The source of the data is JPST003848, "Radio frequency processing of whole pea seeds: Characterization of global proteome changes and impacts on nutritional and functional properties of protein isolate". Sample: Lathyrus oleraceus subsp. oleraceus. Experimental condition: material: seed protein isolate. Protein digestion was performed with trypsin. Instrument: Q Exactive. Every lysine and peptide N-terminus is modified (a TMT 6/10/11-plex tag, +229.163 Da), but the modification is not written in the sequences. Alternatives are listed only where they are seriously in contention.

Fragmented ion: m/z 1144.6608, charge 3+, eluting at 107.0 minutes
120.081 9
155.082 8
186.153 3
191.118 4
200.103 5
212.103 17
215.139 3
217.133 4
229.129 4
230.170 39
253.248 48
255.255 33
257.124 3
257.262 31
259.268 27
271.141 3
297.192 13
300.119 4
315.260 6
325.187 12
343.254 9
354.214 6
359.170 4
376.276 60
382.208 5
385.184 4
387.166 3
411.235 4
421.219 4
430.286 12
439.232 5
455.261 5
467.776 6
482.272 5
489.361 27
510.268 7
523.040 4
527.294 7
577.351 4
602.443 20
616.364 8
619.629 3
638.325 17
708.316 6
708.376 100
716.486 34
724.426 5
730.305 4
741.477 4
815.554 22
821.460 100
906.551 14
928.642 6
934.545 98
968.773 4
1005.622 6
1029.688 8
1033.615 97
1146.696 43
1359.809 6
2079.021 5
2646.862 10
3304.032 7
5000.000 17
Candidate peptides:
1. LSYDLIVLPGGLGGAQAFANSETLVNLLK | near certain
PTMs: only the fixed ones
Theoretical neutral mass: 3430.9481 Da
Precursor mass error: +3.6 ppm
Protein match: Protein DJ-1 B (KIW84_056706, A0A9D4X3Y5)
Taxon: Pisum sativum
Neutral mass: 3430.961 Da
Annotation:
120.081 9 immonium F
155.082 8 internal PG
186.153 3 n/a
191.118 4 n/a
200.103 5 internal AQ
212.103 17 internal PGG
215.139 3 internal TL
217.133 4 n/a
229.129 4 n/a
230.170 39 cleaved tag
253.248 48 n/a
255.255 33 n/a
257.124 3 internal GAQ
257.262 31 n/a
259.268 27 n/a
271.141 3 internal AQA
297.192 13 n/a
300.119 4 n/a
315.260 6 a1
325.187 12 internal LPGG
343.254 9 b1
354.214 6 n/a
359.170 4 n/a
376.276 60 y1
382.208 5 internal PGGLG
385.184 4 n/a
387.166 3 n/a
411.235 4 n/a
421.219 4 n/a
430.286 12 b2
439.232 5 internal PGGLGG
455.261 5 n/a
467.776 6 n/a
482.272 5 n/a
489.361 27 y2
510.268 7 n/a
523.040 4 n/a
527.294 7 n/a
577.351 4 n/a
602.443 20 y3
616.364 8 n/a
619.629 3 n/a
638.325 17 n/a
708.316 6 n/a
708.376 100 b4
716.486 34 y4
724.426 5 n/a
730.305 4 n/a
741.477 4 n/a
815.554 22 y5
821.460 100 b5
906.551 14 a6
928.642 6 y6
934.545 98 b6
968.773 4 n/a
1005.622 6 a7
1029.688 8 y7
1033.615 97 b7
1146.696 43 b8
1359.809 6 y10
2079.021 5 n/a
2646.862 10 n/a
3304.032 7 n/a
5000.000 17 n/a